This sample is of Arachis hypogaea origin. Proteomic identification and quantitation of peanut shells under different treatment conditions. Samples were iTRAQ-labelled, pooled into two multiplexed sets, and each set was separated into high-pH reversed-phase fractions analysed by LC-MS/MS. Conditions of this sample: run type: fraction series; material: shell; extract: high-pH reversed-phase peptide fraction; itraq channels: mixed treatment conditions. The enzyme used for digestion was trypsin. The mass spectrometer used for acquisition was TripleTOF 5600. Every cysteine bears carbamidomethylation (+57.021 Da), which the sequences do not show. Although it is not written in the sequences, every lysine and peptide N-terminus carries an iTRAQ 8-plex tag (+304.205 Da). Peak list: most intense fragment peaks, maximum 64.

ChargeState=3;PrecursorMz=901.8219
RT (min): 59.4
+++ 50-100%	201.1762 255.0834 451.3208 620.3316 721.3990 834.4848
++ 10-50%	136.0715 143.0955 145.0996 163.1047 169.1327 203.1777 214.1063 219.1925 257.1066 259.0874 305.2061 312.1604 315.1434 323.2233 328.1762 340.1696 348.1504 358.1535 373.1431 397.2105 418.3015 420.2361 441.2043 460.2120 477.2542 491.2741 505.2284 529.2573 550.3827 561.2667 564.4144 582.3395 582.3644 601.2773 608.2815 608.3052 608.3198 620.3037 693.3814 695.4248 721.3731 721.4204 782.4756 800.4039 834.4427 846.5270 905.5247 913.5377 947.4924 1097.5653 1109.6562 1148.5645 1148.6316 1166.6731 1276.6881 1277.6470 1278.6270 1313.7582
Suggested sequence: GDMLIAQDEIFGPVMSLMK
Confidence: 99%
Runners-up: none
Mods: only the fixed ones | Molecular formula: C106[13C]14H199N27[15N]2O34S3 | Monoisotopic mass: 2702.4307 Da | Matched intensity: 27% | Residues the ladder does not order: G1-D2, Q7-E9, P13-V14, S16-L17
Ions assigned: {"y1": 451.3208, "b2": 477.2542, "y2": 582.3644, "b3": 608.3052, "b4": 721.3731, "y4": 782.4756, "b5": 834.4848, "b6": 905.5247, "y5": 913.5377, "y7": 1109.6562, "y8-H2O": 1148.6316, "y8": 1166.6731, "b9": 1277.6470, "y9": 1313.7582}